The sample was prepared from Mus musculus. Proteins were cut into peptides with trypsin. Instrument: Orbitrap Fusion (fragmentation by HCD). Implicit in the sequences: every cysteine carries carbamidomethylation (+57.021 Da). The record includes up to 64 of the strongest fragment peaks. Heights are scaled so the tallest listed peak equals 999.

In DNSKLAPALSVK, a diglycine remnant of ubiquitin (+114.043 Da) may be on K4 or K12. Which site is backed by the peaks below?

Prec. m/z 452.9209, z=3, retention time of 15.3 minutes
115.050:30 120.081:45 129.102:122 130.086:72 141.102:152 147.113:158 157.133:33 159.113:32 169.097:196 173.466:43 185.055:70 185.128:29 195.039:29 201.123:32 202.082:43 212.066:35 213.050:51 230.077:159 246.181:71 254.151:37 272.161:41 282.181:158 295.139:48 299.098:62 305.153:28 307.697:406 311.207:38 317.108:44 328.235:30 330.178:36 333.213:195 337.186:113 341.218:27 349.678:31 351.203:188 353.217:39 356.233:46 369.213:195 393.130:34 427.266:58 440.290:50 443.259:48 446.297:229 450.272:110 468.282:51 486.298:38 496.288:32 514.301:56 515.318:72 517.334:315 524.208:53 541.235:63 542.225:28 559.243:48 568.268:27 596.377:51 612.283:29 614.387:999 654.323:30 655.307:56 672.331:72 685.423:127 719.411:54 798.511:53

Modification at K4 explains y6 2+ at 307.697, y5 at 517.334 and y6 at 614.387; modification at K12 does not. The peptide is DNSK(gg)LAPALSVK, with the modification on K4.

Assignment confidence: very high
Ions assigned: 129.10 (y1-H2O), 130.09 (y1-NH3), 141.10 (internal AP-CO), 147.11 (y1), 157.13 (internal LA-CO), 169.10 (internal AP), 185.13 (internal LA), 201.12 (internal LS), 202.08 (a2), 212.07 (b2-H2O), 213.05 (b2-NH3), 230.08 (b2), 246.18 (y2), 254.15 (internal ALS-H2O), 272.16 (internal ALS), 282.18 (internal LAP), 299.10 (b3-H2O), 307.70 (y6 2+), 317.11 (b3), 330.18 (internal SK(gg)), 333.21 (y3), 353.22 (internal LAPA), 369.21 (internal PALS), 427.27 (internal K(gg)LA), 443.26 (internal SK(gg)L), 446.30 (y4), 468.28 (internal PALSV), 514.30 (internal SK(gg)LA), 517.33 (y5), 541.24 (b4-H2O), 542.23 (b4-NH3), 559.24 (b4), 596.38 (y6-H2O), 614.39 (y6), 654.32 (b5-H2O), 655.31 (b5-NH3), 672.33 (b5), 685.42 (y7), 798.51 (y8)